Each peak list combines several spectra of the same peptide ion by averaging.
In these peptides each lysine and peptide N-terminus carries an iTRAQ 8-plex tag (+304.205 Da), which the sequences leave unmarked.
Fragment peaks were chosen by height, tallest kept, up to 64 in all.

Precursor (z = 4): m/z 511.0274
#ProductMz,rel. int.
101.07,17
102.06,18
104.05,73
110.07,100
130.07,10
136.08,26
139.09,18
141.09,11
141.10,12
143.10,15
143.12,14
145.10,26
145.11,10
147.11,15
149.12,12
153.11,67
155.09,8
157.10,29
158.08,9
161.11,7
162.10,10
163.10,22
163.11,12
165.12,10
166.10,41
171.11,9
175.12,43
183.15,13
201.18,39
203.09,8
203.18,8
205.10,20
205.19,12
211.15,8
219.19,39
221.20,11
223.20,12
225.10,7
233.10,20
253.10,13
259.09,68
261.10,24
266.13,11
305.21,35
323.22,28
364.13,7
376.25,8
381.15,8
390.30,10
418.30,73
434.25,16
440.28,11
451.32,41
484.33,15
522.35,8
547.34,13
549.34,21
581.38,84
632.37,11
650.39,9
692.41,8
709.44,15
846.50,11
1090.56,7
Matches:
1) IMTMAVEDHQPPLVR, probability 99%
Calculated mass: 2040.0803 Da
Intensity explained: 40%
From protein: GTPase Der (der, P0A6P5)
Protein positions: 387-401
Residues whose order the peaks leave open: M4-V6, E7-D8, P12-V14
Annotated peaks: {"y1": 175.12, "y4": 484.33, "y5": 581.38, "y6": 709.44, "y7": 846.50, "y9": 1090.56, "b1": 418.30, "b2": 549.34, "b3": 650.39, "y6-NH3": 692.41, "b3-H2O": 632.37, "a1": 390.30, "int(DHQ)": 381.15, "Q immonium": 101.07, "E immonium": 102.06, "M immonium": 104.05, "H immonium": 110.07, "tag ion": 305.21}

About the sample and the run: The sample originates from Escherichia coli. The experiment used HCD for fragmentation.